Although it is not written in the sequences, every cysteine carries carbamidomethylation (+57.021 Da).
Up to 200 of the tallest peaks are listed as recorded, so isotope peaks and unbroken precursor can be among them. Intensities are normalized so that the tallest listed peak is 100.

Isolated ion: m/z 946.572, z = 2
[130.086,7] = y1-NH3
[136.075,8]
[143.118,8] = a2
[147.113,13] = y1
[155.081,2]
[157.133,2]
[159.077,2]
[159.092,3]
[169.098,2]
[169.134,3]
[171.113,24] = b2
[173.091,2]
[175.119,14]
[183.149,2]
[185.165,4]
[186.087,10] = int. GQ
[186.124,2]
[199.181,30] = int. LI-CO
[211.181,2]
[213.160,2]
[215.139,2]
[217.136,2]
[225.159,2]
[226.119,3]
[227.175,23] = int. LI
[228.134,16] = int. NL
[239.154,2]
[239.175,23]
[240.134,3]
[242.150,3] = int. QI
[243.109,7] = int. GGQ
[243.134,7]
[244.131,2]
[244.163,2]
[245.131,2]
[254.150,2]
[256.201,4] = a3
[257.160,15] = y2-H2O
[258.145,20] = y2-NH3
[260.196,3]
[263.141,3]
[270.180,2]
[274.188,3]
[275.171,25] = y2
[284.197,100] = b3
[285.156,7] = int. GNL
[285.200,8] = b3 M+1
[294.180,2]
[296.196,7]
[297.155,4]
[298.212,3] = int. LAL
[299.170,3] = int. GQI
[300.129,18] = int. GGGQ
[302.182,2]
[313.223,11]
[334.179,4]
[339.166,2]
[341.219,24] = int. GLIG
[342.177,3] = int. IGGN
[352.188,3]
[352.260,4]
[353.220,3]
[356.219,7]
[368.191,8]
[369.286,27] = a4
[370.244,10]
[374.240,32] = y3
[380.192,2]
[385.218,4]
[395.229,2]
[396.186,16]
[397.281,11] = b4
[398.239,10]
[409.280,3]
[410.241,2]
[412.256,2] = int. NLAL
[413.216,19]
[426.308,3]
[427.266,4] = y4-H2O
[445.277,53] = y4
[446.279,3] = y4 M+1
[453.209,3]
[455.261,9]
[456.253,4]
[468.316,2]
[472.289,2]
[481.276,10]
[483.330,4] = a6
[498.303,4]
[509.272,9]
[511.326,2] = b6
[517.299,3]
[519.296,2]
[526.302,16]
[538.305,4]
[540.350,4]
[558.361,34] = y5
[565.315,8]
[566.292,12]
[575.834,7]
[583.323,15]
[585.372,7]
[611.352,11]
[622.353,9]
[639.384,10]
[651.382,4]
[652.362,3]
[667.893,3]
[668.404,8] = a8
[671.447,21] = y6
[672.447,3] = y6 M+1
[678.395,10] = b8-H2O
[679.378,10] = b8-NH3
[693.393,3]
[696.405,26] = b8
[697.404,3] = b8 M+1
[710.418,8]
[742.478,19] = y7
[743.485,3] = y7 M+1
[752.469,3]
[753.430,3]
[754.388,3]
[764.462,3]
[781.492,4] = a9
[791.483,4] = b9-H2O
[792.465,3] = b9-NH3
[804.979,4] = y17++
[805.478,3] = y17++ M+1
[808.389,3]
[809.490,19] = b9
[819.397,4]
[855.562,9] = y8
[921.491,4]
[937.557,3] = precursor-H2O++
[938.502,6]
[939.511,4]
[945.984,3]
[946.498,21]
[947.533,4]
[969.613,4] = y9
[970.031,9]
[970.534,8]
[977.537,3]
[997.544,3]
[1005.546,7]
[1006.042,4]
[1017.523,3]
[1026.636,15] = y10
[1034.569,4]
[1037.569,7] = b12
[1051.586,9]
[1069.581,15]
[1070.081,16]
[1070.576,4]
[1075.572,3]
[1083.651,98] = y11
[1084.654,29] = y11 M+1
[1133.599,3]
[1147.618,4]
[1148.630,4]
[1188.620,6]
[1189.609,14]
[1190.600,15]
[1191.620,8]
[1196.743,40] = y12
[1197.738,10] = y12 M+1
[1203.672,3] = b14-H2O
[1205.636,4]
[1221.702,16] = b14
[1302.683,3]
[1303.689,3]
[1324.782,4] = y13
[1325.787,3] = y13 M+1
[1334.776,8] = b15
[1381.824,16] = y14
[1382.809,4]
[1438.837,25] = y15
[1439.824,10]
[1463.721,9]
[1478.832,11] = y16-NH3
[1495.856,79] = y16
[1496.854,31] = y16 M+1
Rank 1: IGLIGGGQIGGNLALLAVQK (0.99)
Elemental formula: C85H150N24O24
Theoretical neutral mass: 1891.1255 Da
Protein match: Malate dehydrogenase (mdh, Q6ZZC6)
Protein positions: 9-28
Taxon: Myxococcus xanthus
Measured neutral mass: 1891.129 Da
Order taken from the database: I1-G2

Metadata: The sample analysed here came from Myxococcus xanthus DK 1622. The sample: strain: DK1622 derivative. Digested with trypsin. The mass spectrometer used for acquisition was Q Exactive.